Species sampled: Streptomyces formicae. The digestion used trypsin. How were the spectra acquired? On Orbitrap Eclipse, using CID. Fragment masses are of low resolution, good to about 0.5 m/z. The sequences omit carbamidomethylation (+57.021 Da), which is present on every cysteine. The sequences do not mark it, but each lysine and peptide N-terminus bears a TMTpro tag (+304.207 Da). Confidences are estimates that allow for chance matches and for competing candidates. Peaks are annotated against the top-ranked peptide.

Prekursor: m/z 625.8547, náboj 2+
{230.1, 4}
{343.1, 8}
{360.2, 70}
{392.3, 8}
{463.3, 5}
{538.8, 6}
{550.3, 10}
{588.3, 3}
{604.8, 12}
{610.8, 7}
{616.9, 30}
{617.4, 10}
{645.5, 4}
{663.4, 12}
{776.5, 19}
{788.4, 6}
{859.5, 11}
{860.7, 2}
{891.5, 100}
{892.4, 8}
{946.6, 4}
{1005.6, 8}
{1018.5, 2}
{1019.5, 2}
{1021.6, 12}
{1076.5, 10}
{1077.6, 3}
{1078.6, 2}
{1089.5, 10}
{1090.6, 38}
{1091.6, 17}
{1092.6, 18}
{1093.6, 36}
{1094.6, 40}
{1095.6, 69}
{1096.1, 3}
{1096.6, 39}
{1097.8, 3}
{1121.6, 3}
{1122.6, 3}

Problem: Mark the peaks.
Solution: 360.2: y3 +NAR; 588.3: y5 +LD; 788.4: y7 +SI; 859.5: y8 +A; 392.3: b1 +S; 463.3: b2 +A; 550.3: b3 +S; 663.4: b4 +I; 776.5: b5 +L; 891.5: b6 +D; 1005.6: b7 +N; 1076.5: b8 +A; 343.1: y3-NH3; 645.5: b4-H2O; 616.9: precursor-H2O^2; 860.7: y8+i; 892.4: b6+i; 1077.6: b8+i

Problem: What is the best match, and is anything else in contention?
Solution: SASILDNAR
Confidence: 99%